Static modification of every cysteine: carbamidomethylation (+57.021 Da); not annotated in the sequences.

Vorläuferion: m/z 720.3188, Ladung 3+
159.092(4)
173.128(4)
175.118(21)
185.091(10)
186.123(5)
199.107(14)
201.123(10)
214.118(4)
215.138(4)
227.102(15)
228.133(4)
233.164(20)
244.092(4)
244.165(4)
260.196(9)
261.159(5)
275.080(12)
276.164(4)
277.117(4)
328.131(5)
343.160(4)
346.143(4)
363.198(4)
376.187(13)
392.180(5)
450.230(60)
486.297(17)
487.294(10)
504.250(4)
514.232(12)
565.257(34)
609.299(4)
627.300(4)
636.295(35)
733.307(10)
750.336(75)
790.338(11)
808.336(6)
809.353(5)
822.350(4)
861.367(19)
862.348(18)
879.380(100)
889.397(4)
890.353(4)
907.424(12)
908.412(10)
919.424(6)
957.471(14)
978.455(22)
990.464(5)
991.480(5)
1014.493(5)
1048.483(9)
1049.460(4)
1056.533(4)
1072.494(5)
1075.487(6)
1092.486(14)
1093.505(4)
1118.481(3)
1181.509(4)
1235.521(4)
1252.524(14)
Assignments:
175.118 → y1 +R
276.164 → y2 +T
363.198 → y3 +S
450.230 → y4 +S
565.257 → y5 +D
636.295 → y6 +A
750.336 → y7 +N
879.380 → y8 +E
978.455 → y9 +V
1092.486 → y10 +N
1252.524 → y11 +C
261.159 → b2 +IF
376.187 → b3 +D
907.424 → b8
1181.509 → b10 +CN
733.307 → y7-NH3
861.367 → y8-H2O
862.348 → y8-NH3
790.338 → b7-H2O
233.164 → a2
186.123 → int(NV-CO)
199.107 → int(PT)
214.118 → int(NV)
244.092 → int(EN)
275.080 → int(CN)
328.131 → int(PTM[Oxidation]-H2O)
343.160 → int(NVE)
346.143 → int(PTM[Oxidation])
Candidates:
* IFDPTM[Oxidation]SVCNVENADSSTR (0.99)
Formula: C87H139N25O35S2; Calculated mass: 2157.9307 Da; Precursor error: +1.8 ppm; Intensity explained: 70%; Backbone bonds with an ion: 13 of 18; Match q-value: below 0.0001; Neutral mass: 2157.935 Da; Stretches of unproven order: I1-F2, P4-V8

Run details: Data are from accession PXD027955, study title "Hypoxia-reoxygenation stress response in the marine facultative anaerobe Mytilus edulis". Sample species: Mytilus edulis. Sample details: material: digestive gland mitochondria; extract: phosphoprotein enrichment; treatment: hypoxia-reoxygenation (10 min anoxia, 15 min reoxygenation). Digestion protease: trypsin. MS/MS acquired on Q Exactive.